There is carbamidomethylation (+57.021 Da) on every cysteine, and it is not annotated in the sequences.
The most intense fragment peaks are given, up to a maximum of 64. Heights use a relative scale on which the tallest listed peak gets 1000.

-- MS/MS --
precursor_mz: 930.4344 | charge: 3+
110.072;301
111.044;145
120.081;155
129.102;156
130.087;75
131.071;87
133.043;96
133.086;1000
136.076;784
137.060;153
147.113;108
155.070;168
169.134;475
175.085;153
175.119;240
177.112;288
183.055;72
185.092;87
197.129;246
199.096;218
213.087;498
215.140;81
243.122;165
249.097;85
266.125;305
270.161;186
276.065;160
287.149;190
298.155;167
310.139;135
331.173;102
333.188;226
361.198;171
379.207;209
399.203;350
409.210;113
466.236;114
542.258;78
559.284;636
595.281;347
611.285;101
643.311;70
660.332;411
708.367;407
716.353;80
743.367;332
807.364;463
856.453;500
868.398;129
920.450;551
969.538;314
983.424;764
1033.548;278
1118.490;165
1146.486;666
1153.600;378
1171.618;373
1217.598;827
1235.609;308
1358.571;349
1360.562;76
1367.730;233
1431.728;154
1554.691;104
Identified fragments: 175.119 y1 +R, 333.188 y3 +GT, 559.284 y5 +PE, 660.332 y6 +T, 807.364 y7 +M(ox), 920.450 y8 +L, 1235.609 y10 +W(ox)L, 1431.728 y12 +PV, 266.125 b2 +HQ, 379.207 b3 +I, 466.236 b4 +S, 595.281 b5 +E, 708.367 b6 +L, 868.398 b7 +C, 983.424 b8 +D, 1146.486 b9 +Y, 1358.571 b11 +PD, 1554.691 b13 +PV, 542.258 y5-NH3, 643.311 y6-NH3, 743.367 y7-CH4SO, 856.453 y8-CH4SO, 969.538 y9-CH4SO, 1171.618 y10-CH4SO, 1217.598 y10-H2O, 1367.730 y12-CH4SO, 249.097 b2-NH3, 361.198 b3-H2O, 1118.490 a9, 169.134 PV-CO internal, 185.092 PD-CO internal, 197.129 PV internal, 213.087 PD internal, 276.065 CD internal, 310.139 PDP internal, 399.203 PVW(ox) internal, 409.210 PDPV internal, 611.285 PDPVW(ox) internal, 110.072 imm. H, 133.043 imm. C(cam), 136.076 imm. Y
Candidate: HQISELCDYPDPVW(ox)LLM(ox)TPEGTR, 75%
Neutral mass: 2788.281 Da

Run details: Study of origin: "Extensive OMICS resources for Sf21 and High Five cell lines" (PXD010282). Species listed for the study: Spodoptera frugiperda and Trichoplusia ni. The sample: strain: Sf21; material: cells; extract: tryptic peptides, high pH reversed-phase prefractionated; method: MaxQuant Andromeda peak list, HCD FTMS. Cleaved with trypsin. Fragment m/z values are singly charged equivalents where a charge could be assigned, and as recorded otherwise.